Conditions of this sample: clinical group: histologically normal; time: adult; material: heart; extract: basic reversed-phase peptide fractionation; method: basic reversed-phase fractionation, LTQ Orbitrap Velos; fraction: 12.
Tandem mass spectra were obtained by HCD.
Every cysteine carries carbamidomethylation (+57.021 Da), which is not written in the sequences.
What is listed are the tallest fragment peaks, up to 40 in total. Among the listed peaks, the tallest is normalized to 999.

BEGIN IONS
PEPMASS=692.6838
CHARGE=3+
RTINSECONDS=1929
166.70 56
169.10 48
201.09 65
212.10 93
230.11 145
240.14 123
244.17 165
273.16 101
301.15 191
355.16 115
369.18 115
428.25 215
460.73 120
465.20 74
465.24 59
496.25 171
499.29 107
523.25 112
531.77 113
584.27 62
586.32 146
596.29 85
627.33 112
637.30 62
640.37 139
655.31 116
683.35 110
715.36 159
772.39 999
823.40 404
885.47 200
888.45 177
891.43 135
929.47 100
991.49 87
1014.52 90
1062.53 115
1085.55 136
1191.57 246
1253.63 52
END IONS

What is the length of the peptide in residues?
Its length is 23 residues.

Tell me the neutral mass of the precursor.
By the relation M = (m/z − 1.00728) × 3, M is 2075.030 Da.

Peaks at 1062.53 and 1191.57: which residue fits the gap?
Here the gap is 129.04, a match for glutamate (E) with its residue mass of 129.04.

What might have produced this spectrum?
ATGAPGEAPAPAAELGESAPSPK, secure, 99%

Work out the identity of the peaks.
169.10 -> int. AP, 201.09 -> int. EA, 212.10 -> b3-H2O, 230.11 -> b3, 240.14 -> int. APA, 244.17 -> y2, 273.16 -> a4, 301.15 -> b4, 355.16 -> int. APGE, 369.18 -> int. EAPA, 428.25 -> y4, 499.29 -> y5, 523.25 -> int. PGEAPA, 584.27 -> b7, 586.32 -> y6, 627.33 -> y13(2+), 637.30 -> b8-H2O, 655.31 -> b8, 715.36 -> y7, 772.39 -> y8, 823.40 -> b10, 885.47 -> y9, 888.45 -> y19(2+), 991.49 -> b12, 1014.52 -> y10, 1062.53 -> b13, 1085.55 -> y11, 1191.57 -> b14, 1253.63 -> y13